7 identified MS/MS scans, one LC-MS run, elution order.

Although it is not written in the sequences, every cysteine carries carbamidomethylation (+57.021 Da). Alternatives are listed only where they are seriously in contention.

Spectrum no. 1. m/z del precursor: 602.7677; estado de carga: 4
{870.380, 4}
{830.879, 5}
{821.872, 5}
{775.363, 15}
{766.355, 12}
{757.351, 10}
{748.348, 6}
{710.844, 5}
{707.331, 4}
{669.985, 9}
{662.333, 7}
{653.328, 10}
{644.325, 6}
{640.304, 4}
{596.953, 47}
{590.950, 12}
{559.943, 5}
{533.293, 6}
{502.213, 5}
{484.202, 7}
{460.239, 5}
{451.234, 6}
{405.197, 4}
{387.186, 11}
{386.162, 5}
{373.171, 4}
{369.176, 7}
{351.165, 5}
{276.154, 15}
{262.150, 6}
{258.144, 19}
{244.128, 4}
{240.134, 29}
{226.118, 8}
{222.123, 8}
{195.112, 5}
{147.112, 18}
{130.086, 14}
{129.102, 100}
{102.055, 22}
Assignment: [Acetyl]-DDEAEEKEDKEEEKEKEEK
ID confidence: 99%
Monoisotopic mass: 2407.0398 Da
Neutral mass: 2407.042 Da
Marked peaks:
{870.380, 4} <n/a>
{830.879, 5} <n/a>
{821.872, 5} <n/a>
{775.363, 15} <y12 2+>
{766.355, 12} <y12-H2O 2+>
{757.351, 10} <n/a>
{748.348, 6} <n/a>
{710.844, 5} <y11 2+>
{707.331, 4} <n/a>
{669.985, 9} <n/a>
{662.333, 7} <y5>
{653.328, 10} <y10 2+>
{644.325, 6} <y5-H2O>
{640.304, 4} <n/a>
{596.953, 47} <n/a>
{590.950, 12} <n/a>
{559.943, 5} <y13 3+>
{533.293, 6} <y4>
{502.213, 5} <internal-EKED>
{484.202, 7} <n/a>
{460.239, 5} <y7 2+>
{451.234, 6} <y7-H2O 2+>
{405.197, 4} <y3>
{387.186, 11} <y3-H2O>
{386.162, 5} <n/a>
{373.171, 4} <internal-KED>
{369.176, 7} <n/a>
{351.165, 5} <n/a>
{276.154, 15} <y2>
{262.150, 6} <n/a>
{258.144, 19} <y2-H2O>
{244.128, 4} <n/a>
{240.134, 29} <n/a>
{226.118, 8} <n/a>
{222.123, 8} <n/a>
{195.112, 5} <n/a>
{147.112, 18} <y1>
{130.086, 14} <y1-NH3>
{129.102, 100} <y1-H2O>
{102.055, 22} <imm(E)>

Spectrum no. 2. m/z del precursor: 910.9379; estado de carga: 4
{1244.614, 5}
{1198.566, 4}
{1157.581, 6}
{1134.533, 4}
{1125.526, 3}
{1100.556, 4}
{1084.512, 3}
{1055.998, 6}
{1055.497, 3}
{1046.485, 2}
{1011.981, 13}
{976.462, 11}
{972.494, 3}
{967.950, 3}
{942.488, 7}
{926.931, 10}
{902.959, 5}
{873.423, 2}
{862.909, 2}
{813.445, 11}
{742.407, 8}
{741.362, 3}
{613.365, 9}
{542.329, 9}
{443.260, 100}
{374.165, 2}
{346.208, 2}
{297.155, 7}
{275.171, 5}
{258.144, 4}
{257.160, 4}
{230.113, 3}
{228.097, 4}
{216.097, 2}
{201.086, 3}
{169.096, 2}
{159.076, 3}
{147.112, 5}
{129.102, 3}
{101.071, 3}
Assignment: GTTQKDEIVEIHEENEVASGTQSGGTEAEAVPAQK as its M+1 isotope
ID confidence: 90%
Monoisotopic mass: 3638.7184 Da
Neutral mass: 3639.722 Da (M+1 peak)
Marked peaks:
{1244.614, 5} <y13>
{1198.566, 4} <b22 2+>
{1157.581, 6} <y12>
{1134.533, 4} <b21 2+>
{1125.526, 3} <b21-H2O 2+>
{1100.556, 4} <y11>
{1084.512, 3} <b10-NH3>
{1055.998, 6} <b19 2+ iso1>
{1055.497, 3} <b19 2+>
{1046.485, 2} <b19-H2O 2+>
{1011.981, 13} <b18 2+>
{976.462, 11} <b17 2+>
{972.494, 3} <b9>
{967.950, 3} <b17-NH3 2+>
{942.488, 7} <y9>
{926.931, 10} <b16 2+>
{902.959, 5} <n/a>
{873.423, 2} <b8>
{862.909, 2} <n/a>
{813.445, 11} <y8>
{742.407, 8} <y7>
{741.362, 3} <n/a>
{613.365, 9} <y6>
{542.329, 9} <y5>
{443.260, 100} <y4>
{374.165, 2} <internal-SGTQ>
{346.208, 2} <y3>
{297.155, 7} <internal-PAQ>
{275.171, 5} <y2>
{258.144, 4} <y2-NH3>
{257.160, 4} <y2-H2O>
{230.113, 3} <internal-TQ>
{228.097, 4} <n/a>
{216.097, 2} <internal-QS>
{201.086, 3} <internal-EA>
{169.096, 2} <internal-PA>
{159.076, 3} <b2>
{147.112, 5} <y1>
{129.102, 3} <y1-H2O>
{101.071, 3} <imm(Q)>

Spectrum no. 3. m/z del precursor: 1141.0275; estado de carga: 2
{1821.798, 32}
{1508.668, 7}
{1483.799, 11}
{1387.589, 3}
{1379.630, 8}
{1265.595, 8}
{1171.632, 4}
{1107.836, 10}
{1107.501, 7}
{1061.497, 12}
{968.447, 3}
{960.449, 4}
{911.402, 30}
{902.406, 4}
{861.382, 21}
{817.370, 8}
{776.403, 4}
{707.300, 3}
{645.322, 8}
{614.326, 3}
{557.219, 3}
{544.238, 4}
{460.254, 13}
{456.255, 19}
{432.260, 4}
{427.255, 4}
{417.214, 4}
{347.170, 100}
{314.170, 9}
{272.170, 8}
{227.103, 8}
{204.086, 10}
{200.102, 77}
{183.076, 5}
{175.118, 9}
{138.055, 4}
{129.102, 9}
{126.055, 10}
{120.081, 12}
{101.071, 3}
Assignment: [Carbamyl]-RFLPESENGFTVSCGTPSPR
ID confidence: 90%
Monoisotopic mass: 2280.0593 Da
Neutral mass: 2280.040 Da
Marked peaks:
{1821.798, 32} <y17>
{1508.668, 7} <y14>
{1483.799, 11} <n/a>
{1387.589, 3} <n/a>
{1379.630, 8} <y13>
{1265.595, 8} <y12>
{1171.632, 4} <n/a>
{1107.836, 10} <n/a>
{1107.501, 7} <n/a>
{1061.497, 12} <y10>
{968.447, 3} <n/a>
{960.449, 4} <y9>
{911.402, 30} <y17 2+>
{902.406, 4} <y17-H2O 2+>
{861.382, 21} <y8>
{817.370, 8} <n/a>
{776.403, 4} <n/a>
{707.300, 3} <n/a>
{645.322, 8} <n/a>
{614.326, 3} <y6>
{557.219, 3} <internal-PESEN>
{544.238, 4} <n/a>
{460.254, 13} <n/a>
{456.255, 19} <y4>
{432.260, 4} <n/a>
{427.255, 4} <n/a>
{417.214, 4} <n/a>
{347.170, 100} <n/a>
{314.170, 9} <n/a>
{272.170, 8} <y2>
{227.103, 8} <n/a>
{204.086, 10} <n/a>
{200.102, 77} <n/a>
{183.076, 5} <n/a>
{175.118, 9} <y1>
{138.055, 4} <n/a>
{129.102, 9} <n/a>
{126.055, 10} <n/a>
{120.081, 12} <imm(F)>
{101.071, 3} <n/a>

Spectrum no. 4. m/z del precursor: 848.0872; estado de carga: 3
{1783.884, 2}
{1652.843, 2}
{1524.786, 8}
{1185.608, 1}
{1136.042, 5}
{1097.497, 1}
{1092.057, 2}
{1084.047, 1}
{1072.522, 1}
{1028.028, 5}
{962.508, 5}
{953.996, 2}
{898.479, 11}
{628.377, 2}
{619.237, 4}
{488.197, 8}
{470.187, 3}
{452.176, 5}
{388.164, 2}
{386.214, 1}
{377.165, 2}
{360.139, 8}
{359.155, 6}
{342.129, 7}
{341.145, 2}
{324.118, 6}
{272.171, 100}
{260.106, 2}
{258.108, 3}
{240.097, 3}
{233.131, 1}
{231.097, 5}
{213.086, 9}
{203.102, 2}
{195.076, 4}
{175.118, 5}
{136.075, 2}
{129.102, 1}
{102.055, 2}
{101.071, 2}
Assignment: [Acetyl]-STEQMQPLELSEDRLDKLDPR
ID confidence: 90%
Monoisotopic mass: 2541.2381 Da
Neutral mass: 2541.240 Da
Marked peaks:
{1783.884, 2} <n/a>
{1652.843, 2} <n/a>
{1524.786, 8} <n/a>
{1185.608, 1} <n/a>
{1136.042, 5} <b19 2+>
{1097.497, 1} <n/a>
{1092.057, 2} <y18 2+>
{1084.047, 1} <n/a>
{1072.522, 1} <n/a>
{1028.028, 5} <y17 2+>
{962.508, 5} <y16 2+>
{953.996, 2} <y16-NH3 2+>
{898.479, 11} <y15 2+>
{628.377, 2} <y5>
{619.237, 4} <b5>
{488.197, 8} <b4>
{470.187, 3} <b4-H2O>
{452.176, 5} <n/a>
{388.164, 2} <internal-QMQ>
{386.214, 1} <n/a>
{377.165, 2} <n/a>
{360.139, 8} <b3>
{359.155, 6} <internal-TEQ>
{342.129, 7} <b3-H2O>
{341.145, 2} <internal-TEQ-H2O>
{324.118, 6} <n/a>
{272.171, 100} <y2>
{260.106, 2} <internal-QM>
{258.108, 3} <internal-EQ>
{240.097, 3} <internal-EQ-H2O>
{233.131, 1} <n/a>
{231.097, 5} <b2>
{213.086, 9} <b2-H2O>
{203.102, 2} <a2>
{195.076, 4} <n/a>
{175.118, 5} <y1>
{136.075, 2} <n/a>
{129.102, 1} <n/a>
{102.055, 2} <a1>
{101.071, 2} <imm(Q)>

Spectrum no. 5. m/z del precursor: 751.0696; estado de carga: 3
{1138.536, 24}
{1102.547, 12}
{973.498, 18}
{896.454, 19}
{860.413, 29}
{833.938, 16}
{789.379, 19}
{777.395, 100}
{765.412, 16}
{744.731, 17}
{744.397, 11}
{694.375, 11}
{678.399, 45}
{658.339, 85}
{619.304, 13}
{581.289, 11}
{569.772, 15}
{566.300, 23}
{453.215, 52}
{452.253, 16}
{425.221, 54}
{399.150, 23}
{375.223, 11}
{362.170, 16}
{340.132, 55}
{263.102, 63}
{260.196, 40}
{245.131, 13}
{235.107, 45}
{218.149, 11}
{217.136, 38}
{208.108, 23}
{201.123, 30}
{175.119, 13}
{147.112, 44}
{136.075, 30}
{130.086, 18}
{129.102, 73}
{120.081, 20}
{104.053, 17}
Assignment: [Acetyl]-CRIILPPEKELAMPGEDLK
ID confidence: 90%
Monoisotopic mass: 2250.1752 Da
Neutral mass: 2250.187 Da
Marked peaks:
{1138.536, 24} <n/a>
{1102.547, 12} <y10>
{973.498, 18} <y9>
{896.454, 19} <n/a>
{860.413, 29} <y8>
{833.938, 16} <y15 2+>
{789.379, 19} <y7>
{777.395, 100} <y14 2+>
{765.412, 16} <n/a>
{744.731, 17} <n/a>
{744.397, 11} <n/a>
{694.375, 11} <internal-PPEKEL>
{678.399, 45} <n/a>
{658.339, 85} <y6>
{619.304, 13} <n/a>
{581.289, 11} <internal-PPEKE>
{569.772, 15} <n/a>
{566.300, 23} <n/a>
{453.215, 52} <n/a>
{452.253, 16} <n/a>
{425.221, 54} <n/a>
{399.150, 23} <internal-PGED>
{375.223, 11} <y3>
{362.170, 16} <n/a>
{340.132, 55} <n/a>
{263.102, 63} <n/a>
{260.196, 40} <y2>
{245.131, 13} <n/a>
{235.107, 45} <n/a>
{218.149, 11} <n/a>
{217.136, 38} <n/a>
{208.108, 23} <n/a>
{201.123, 30} <n/a>
{175.119, 13} <n/a>
{147.112, 44} <y1>
{136.075, 30} <n/a>
{130.086, 18} <y1-NH3>
{129.102, 73} <y1-H2O>
{120.081, 20} <n/a>
{104.053, 17} <imm(M)>

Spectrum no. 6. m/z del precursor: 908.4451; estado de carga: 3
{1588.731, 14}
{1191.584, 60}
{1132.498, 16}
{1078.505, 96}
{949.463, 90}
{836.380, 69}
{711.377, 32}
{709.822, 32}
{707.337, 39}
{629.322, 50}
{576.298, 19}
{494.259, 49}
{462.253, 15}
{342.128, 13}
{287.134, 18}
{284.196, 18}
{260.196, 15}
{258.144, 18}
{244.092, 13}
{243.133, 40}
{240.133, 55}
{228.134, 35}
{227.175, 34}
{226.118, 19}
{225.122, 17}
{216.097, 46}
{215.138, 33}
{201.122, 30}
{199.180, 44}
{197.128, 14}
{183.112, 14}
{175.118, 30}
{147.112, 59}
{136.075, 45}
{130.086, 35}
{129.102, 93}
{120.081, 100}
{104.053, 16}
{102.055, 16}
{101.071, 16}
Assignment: EKPDEFESGISQALLELEMNSDLK as its M+1 isotope
ID confidence: 90%
Monoisotopic mass: 2721.3055 Da
Neutral mass: 2722.313 Da (M+1 peak)
Marked peaks:
{1588.731, 14} <n/a>
{1191.584, 60} <y10>
{1132.498, 16} <n/a>
{1078.505, 96} <y9>
{949.463, 90} <y8>
{836.380, 69} <y7>
{711.377, 32} <n/a>
{709.822, 32} <b13 2+>
{707.337, 39} <y6>
{629.322, 50} <n/a>
{576.298, 19} <y5>
{494.259, 49} <n/a>
{462.253, 15} <y4>
{342.128, 13} <internal-PDE>
{287.134, 18} <internal-SQA>
{284.196, 18} <n/a>
{260.196, 15} <y2>
{258.144, 18} <b2>
{244.092, 13} <n/a>
{243.133, 40} <internal-LE>
{240.133, 55} <b2-H2O>
{228.134, 35} <n/a>
{227.175, 34} <internal-LL>
{226.118, 19} <n/a>
{225.122, 17} <internal-LE-H2O>
{216.097, 46} <internal-SQ>
{215.138, 33} <internal-LE-CO>
{201.122, 30} <internal-IS>
{199.180, 44} <internal-LL-CO>
{197.128, 14} <n/a>
{183.112, 14} <internal-IS-H2O>
{175.118, 30} <n/a>
{147.112, 59} <y1>
{136.075, 45} <n/a>
{130.086, 35} <y1-NH3>
{129.102, 93} <y1-H2O>
{120.081, 100} <imm(F)>
{104.053, 16} <imm(M)>
{102.055, 16} <a1>
{101.071, 16} <imm(Q)>

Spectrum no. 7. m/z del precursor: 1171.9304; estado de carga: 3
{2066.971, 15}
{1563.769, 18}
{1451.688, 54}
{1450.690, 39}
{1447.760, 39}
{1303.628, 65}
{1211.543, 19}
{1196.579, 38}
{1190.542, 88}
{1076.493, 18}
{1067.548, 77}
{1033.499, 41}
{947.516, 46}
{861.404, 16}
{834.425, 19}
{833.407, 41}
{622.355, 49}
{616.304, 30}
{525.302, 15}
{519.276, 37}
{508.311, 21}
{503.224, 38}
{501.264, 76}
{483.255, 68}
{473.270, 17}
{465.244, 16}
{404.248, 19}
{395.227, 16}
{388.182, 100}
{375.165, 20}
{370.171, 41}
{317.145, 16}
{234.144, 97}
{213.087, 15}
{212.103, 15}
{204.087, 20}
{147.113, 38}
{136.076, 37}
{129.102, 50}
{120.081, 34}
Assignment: SSAAALPSPILNPDIPYNQLFINNEWQDAVSK as its M+1 isotope
ID confidence: 85%
Monoisotopic mass: 3511.7623 Da
Neutral mass: 3512.769 Da (M+1 peak)
Marked peaks:
{2066.971, 15} <n/a>
{1563.769, 18} <y13>
{1451.688, 54} <y12 iso1>
{1450.690, 39} <y12>
{1447.760, 39} <b15>
{1303.628, 65} <y11>
{1211.543, 19} <n/a>
{1196.579, 38} <n/a>
{1190.542, 88} <y10>
{1076.493, 18} <y9>
{1067.548, 77} <n/a>
{1033.499, 41} <y17 2+>
{947.516, 46} <n/a>
{861.404, 16} <n/a>
{834.425, 19} <n/a>
{833.407, 41} <y7>
{622.355, 49} <internal-PSPILN>
{616.304, 30} <internal-PYNQL>
{525.302, 15} <n/a>
{519.276, 37} <y5>
{508.311, 21} <internal-PSPIL>
{503.224, 38} <internal-PYNQ>
{501.264, 76} <b6>
{483.255, 68} <b6-H2O>
{473.270, 17} <a6>
{465.244, 16} <n/a>
{404.248, 19} <y4>
{395.227, 16} <internal-LPSP>
{388.182, 100} <b5>
{375.165, 20} <internal-PYN>
{370.171, 41} <b5-H2O>
{317.145, 16} <b4>
{234.144, 97} <y2>
{213.087, 15} <internal-PD>
{212.103, 15} <internal-NP>
{204.087, 20} <n/a>
{147.113, 38} <y1>
{136.076, 37} <imm(Y)>
{129.102, 50} <y1-H2O>
{120.081, 34} <imm(F)>

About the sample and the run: The sample is from Homo sapiens. Sample details: method: strong cation exchange fractionation; extract: strong cation exchange peptide fraction; fraction: SCX fraction 4. The fragments were produced by HCD.